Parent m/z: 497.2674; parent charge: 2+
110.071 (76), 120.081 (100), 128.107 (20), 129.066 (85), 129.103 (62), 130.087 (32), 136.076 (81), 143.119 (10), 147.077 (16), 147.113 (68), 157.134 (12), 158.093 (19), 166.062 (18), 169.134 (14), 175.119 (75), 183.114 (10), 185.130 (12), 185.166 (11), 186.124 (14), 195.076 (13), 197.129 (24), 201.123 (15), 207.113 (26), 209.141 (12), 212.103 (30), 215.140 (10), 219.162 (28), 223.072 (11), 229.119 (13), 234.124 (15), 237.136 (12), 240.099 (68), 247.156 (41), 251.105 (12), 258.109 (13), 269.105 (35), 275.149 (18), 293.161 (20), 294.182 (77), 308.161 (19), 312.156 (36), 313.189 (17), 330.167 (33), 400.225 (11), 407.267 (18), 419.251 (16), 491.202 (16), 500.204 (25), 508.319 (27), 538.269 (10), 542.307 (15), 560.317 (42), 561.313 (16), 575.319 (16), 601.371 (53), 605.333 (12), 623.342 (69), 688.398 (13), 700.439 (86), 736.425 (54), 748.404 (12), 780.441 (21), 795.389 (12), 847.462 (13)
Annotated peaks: 147.113 is y1 | 294.182 is y2 | 407.267 is y3 | 508.319 is y4 | 623.342 is y5 | 736.425 is y6 | 258.109 is b2 | 129.103 is y1-H2O | 130.087 is y1-NH3 | 605.333 is y5-H2O | 847.462 is y7-NH3 | 240.099 is b2-H2O | 312.156 is internal IDT-H2O | 330.167 is internal IDT | 120.081 is imm. F
Putative IDs: {"EQIDTLFK": "99%"}
Elemental formula: C45H72N10O15 | Precursor mass error: +2.4 ppm | Matched intensity: 36% | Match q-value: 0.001 | Precursor neutral mass: 992.520 Da | Order not fixed by the main ion series: E1-Q2

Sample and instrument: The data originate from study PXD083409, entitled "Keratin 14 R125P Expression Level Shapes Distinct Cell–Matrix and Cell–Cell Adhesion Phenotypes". This sample is of Homo sapiens origin. Sample conditions: material: integrin adhesion complexes from keratinocytes; time: 72 h culture; extract: DTBP-crosslinked integrin adhesion complex isolation, in-gel trypsin digestion. The digest was prepared with trypsin. Spectra were acquired on Q Exactive HF.